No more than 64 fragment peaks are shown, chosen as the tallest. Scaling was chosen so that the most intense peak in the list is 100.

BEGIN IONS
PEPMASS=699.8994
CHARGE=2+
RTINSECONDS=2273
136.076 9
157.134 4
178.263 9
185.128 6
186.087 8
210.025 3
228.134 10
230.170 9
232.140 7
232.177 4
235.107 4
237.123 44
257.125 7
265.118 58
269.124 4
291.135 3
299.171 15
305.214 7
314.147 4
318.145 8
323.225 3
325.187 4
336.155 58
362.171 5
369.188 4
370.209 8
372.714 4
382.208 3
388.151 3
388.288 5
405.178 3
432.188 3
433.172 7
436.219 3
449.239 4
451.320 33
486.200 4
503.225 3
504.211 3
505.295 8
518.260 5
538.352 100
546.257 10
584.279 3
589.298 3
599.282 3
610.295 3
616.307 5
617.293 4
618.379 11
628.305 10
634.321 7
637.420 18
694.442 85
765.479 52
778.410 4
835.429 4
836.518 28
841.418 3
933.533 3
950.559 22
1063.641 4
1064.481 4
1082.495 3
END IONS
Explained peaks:
451.320 → y1 +K(+304.21)
538.352 → y2 +S
637.420 → y3 +V
694.442 → y4 +G
765.479 → y5 +A
836.518 → y6 +A
950.559 → y7 +N
1063.641 → y8 +L
265.118 → b2 +TY
336.155 → b3 +A
449.239 → b4 +L
634.321 → b6 +NA
933.533 → y7-17
318.145 → b3-18
546.257 → b5-17
616.307 → b6-18
617.293 → b6-17
237.123 → a2
157.134 → internal AL-28
185.128 → internal AL
186.087 → internal NA
228.134 → internal LN
235.107 → internal YA
257.125 → internal NAA
299.171 → internal ALN
314.147 → internal NAAG
370.209 → internal ALNA
136.076 → imm. Y
305.214 → tag ion
Possible peptides:
  TYALNAAGVSK(+304.21): almost certain
Modified residues: a TMTpro tag on K11
Elemental formula: C56[13C]7H104N14[15N]2O19
Calculated monoisotopic mass: 1397.7839 Da
Precursor mass error: +0.2 ppm
Intensity explained: 79%
Protein's organism: Mus musculus

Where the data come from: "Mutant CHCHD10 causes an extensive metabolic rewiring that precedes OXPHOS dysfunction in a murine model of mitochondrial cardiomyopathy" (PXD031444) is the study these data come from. Sample organism: Mus musculus. Sample conditions: material: heart. The sample was digested using trypsin. The peptide ions were fragmented by HCD; the mass spectrometer was Orbitrap Fusion Lumos.